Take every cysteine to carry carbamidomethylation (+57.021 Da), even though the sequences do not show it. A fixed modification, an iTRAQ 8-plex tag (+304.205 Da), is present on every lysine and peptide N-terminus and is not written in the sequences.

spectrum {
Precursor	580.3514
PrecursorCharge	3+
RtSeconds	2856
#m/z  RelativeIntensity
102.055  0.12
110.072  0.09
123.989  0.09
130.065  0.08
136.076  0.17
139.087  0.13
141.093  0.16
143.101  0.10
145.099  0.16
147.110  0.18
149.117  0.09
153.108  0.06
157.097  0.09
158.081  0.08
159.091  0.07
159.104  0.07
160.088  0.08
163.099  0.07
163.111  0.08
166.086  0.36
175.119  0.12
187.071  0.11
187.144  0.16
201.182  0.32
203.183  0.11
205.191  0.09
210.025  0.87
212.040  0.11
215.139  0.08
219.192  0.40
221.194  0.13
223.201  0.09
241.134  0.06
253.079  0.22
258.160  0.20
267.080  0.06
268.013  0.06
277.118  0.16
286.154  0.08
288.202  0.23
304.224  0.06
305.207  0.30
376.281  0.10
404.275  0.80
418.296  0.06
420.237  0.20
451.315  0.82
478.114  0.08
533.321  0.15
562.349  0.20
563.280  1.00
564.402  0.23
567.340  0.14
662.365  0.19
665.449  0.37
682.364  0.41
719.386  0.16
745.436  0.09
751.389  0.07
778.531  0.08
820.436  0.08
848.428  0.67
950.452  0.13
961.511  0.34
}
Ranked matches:
1. DLEGELITLK [99%]
Modified residues: only the fixed ones
Chemical formula: C64[13C]14H135N17[15N]2O24
Calculated monoisotopic mass: 1738.0338 Da
Matched intensity: 27%
Bonds covered: 9 of 9
Source protein: Putative thioredoxin-like protein 1 (C7M84_016250, A0A3R7QFF7)
Location: 109-118
Species: Penaeus vannamei
Neutral mass: 1738.032 Da
Peak annotations: 102.055 [imm E], 420.237 [b1], 451.315 [y1], 533.321 [b2], 564.402 [y2], 662.365 [b3], 665.449 [y3], 719.386 [b4], 778.531 [y4], 820.436 [a5], 848.428 [b5], 961.511 [b6]

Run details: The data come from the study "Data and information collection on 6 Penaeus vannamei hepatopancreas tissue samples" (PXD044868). This one is from Penaeus vannamei. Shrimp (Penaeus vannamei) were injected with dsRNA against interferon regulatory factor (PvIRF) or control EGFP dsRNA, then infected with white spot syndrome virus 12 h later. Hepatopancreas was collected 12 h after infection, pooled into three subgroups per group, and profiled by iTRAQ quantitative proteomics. The sample: material: hepatopancreas; treatment: white spot syndrome virus infection; time: 12 h post infection. Peptides were produced with trypsin as the protease. Acquired on Q Exactive HF.